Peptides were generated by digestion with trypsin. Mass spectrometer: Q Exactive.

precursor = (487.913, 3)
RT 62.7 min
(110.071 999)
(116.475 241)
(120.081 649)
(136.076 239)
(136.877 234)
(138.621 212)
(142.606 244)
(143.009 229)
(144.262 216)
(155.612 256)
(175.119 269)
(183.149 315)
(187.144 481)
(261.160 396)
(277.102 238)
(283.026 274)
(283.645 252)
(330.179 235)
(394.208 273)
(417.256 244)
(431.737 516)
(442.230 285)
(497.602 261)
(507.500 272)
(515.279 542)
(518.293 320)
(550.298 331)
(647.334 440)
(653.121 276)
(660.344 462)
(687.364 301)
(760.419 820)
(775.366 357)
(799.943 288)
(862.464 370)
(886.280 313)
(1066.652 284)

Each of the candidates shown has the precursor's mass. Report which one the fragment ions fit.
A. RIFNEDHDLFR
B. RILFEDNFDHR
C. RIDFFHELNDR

RIFNEDHDLFR, labeled A.

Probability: 0.99
What each peak is:
Imm-H	110.071
Imm-F	120.081
y1+	175.119
b3+	417.256
y4+	550.298
b5+	660.344
y5+	687.364
b6+	775.366